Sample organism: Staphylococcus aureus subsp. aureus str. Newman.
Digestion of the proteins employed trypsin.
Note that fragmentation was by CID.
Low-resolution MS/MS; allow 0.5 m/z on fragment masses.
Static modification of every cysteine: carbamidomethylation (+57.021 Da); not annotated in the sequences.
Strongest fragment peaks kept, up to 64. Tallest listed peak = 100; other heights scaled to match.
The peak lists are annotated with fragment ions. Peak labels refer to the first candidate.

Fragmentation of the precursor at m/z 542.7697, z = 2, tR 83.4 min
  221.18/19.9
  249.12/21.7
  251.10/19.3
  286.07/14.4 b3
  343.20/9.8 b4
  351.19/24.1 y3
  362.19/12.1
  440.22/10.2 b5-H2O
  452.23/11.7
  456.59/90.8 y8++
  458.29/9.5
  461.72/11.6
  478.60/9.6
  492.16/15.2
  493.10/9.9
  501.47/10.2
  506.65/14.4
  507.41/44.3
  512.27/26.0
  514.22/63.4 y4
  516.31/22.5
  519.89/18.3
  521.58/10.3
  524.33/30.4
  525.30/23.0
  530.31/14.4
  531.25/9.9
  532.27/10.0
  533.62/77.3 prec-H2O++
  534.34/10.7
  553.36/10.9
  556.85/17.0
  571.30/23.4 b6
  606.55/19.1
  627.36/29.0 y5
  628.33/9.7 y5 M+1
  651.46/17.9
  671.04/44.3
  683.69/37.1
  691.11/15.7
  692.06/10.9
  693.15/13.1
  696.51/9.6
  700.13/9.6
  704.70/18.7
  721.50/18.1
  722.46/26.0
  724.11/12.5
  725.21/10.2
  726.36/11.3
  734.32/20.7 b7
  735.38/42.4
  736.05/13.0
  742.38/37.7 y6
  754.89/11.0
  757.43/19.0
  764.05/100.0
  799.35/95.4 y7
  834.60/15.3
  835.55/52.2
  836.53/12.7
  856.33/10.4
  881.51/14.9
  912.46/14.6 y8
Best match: GDLGDIYFGK (confident, 99%)
Modifications: none
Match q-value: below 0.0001
Source protein: NADH-dependent dehydrogenase (NWMN_0155, A0A0H3K6D9)
Taxon: Staphylococcus aureus
Measured neutral mass: 1083.525 Da